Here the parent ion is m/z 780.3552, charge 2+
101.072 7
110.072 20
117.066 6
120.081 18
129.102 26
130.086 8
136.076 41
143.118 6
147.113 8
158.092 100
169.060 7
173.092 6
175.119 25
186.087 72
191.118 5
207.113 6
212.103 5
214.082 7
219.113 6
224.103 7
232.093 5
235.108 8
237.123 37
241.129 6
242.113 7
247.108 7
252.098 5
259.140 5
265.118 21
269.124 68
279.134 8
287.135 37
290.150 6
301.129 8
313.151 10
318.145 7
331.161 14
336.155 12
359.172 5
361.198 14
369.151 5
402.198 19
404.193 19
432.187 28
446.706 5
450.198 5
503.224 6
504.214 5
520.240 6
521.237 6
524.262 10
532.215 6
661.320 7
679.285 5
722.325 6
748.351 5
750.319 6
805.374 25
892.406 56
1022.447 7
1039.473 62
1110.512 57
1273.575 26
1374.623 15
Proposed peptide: [Carbamidomethyl]-GATYAFSGSHYWR
Confidence: 70%
Lower-ranked matches: anything else (prob. 30%)
Explained peaks: y1 +R 175.119 | y2 +W 361.198 | y3 +Y 524.262 | y4 +H 661.320 | y5 +S 748.351 | y6 +G 805.374 | y7 +S 892.406 | y7(2+) 446.706 | y8 +F 1039.473 | y8(2+) 520.240 | y9 +A 1110.512 | y10 +Y 1273.575 | y11 +T 1374.623 | b2 +[Carbamidomethyl]-GA 186.087 | b3 +T 287.135 | b4 +Y 450.198 | b5 +A 521.237 | y8-NH3 1022.447 | b3-H2O 269.124 | b4-H2O 432.187 | b5-H2O 503.224 | a2 158.092 | a3 259.140 | int AT 173.092 | int AF-CO 191.118 | int YA-CO 207.113 | int SGS-H2O 214.082 | int AF 219.113 | int SGS 232.093 | int YA 235.108 | int TY-CO 237.123 | int TY-H2O 247.108 | int TY 265.118 | int HY 301.129 | int ATY-H2O 318.145 | int ATY 336.155 | int SGSH 369.151 | immonium H 110.072 | immonium F 120.081 | immonium Y 136.076

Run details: The sample under study is from Rattus norvegicus. Recorded for this sample: method: nanoLC-MS/MS, data-dependent acquisition, label-free. The digestion used trypsin.